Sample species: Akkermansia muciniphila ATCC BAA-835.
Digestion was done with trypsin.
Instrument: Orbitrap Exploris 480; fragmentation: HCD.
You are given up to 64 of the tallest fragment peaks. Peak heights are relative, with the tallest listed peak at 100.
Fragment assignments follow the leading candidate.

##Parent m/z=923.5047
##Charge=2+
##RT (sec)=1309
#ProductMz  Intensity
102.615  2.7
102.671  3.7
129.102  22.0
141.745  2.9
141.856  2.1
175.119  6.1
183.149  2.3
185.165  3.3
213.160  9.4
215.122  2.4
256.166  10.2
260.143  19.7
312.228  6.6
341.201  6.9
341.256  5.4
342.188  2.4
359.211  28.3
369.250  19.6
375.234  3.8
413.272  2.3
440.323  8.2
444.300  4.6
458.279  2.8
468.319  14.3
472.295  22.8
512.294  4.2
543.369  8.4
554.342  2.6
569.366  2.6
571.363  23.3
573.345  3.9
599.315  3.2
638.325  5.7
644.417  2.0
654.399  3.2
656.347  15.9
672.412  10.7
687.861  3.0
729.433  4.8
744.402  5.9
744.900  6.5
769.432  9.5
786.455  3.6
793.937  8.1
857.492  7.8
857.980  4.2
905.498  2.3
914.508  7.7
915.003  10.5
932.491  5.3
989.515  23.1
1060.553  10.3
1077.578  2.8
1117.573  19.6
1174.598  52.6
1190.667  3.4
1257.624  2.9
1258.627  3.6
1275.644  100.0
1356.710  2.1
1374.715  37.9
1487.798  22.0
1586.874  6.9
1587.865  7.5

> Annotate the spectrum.
175.119 → y1 +R
375.234 → y3 +TV
512.294 → y4 +H
656.347 → y6 +GS
769.432 → y7 +I
932.491 → y8 +Y
989.515 → y9 +G
1060.553 → y10 +A
1117.573 → y11 +G
1174.598 → y12 +G
1275.644 → y13 +T
638.325 → y13(2+)
1374.715 → y14 +V
687.861 → y14(2+)
1487.798 → y15 +L
744.402 → y15(2+)
1586.874 → y16 +V
793.937 → y16(2+)
857.980 → y17(2+) +K
260.143 → b2 +MK
359.211 → b3 +V
472.295 → b4 +L
571.363 → b5 +V
672.412 → b6 +T
729.433 → b7 +G
786.455 → b8 +G
857.492 → b9 +A
914.508 → b10 +G
1077.578 → b11 +Y
1190.667 → b12 +I
1257.624 → y13-18
1258.627 → y13-17
1356.710 → y14-18
341.201 → b3-18
342.188 → b3-17
554.342 → b5-17
654.399 → b6-18
444.300 → a4
543.369 → a5
644.417 → a6
185.165 → int. VL-28
213.160 → int. VL
312.228 → int. VLV
341.256 → int. KVL
440.323 → int. KVLV
744.900 → y15(2+) iso1
1587.865 → y16 iso1

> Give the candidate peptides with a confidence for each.
MKVLVTGGAGYIGSHTVR
Chance of being right: 99%